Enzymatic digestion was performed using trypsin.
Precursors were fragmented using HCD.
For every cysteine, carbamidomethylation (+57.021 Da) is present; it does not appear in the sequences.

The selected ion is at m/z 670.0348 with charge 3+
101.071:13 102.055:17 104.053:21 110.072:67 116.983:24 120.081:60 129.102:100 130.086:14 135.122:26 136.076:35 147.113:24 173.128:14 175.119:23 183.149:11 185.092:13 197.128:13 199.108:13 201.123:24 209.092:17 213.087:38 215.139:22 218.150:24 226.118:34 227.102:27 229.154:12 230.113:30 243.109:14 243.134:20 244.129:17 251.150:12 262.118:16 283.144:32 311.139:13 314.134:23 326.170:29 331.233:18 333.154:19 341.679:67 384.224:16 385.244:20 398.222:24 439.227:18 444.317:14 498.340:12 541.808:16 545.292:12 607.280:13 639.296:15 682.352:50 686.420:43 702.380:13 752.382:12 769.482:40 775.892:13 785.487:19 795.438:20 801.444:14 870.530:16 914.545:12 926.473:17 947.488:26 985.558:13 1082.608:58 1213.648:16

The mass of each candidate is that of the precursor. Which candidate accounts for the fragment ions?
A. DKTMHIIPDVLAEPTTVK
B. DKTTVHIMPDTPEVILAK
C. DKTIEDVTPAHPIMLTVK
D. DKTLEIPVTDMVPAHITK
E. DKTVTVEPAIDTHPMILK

Select B (DKTTVHIMPDTPEVILAK).

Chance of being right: 90%
Annotation:
* 102.055 = immonium E
* 104.053 = immonium M
* 110.072 = immonium H
* 129.102 = y1-H2O
* 130.086 = y1-NH3
* 147.113 = y1
* 185.092 = PD-CO internal
* 199.108 = TP internal
* 201.123 = y2-NH3
* 213.087 = PD internal
* 218.150 = y2
* 226.118 = b2-H2O
* 227.102 = b2-NH3
* 244.129 = b2
* 251.150 = HI internal
* 314.134 = PDT internal
* 326.170 = PEV internal
* 331.233 = y3
* 341.679 = b6++
* 385.244 = y7++
* 398.222 = b7++
* 439.227 = TTVH internal
* 444.317 = y4
* 541.808 = y10++
* 545.292 = b5
* 639.296 = PDTPEV internal
* 682.352 = b6
* 769.482 = y7
* 795.438 = b7
* 870.530 = y8
* 926.473 = b8
* 985.558 = y9
* 1082.608 = y10
* 1213.648 = y11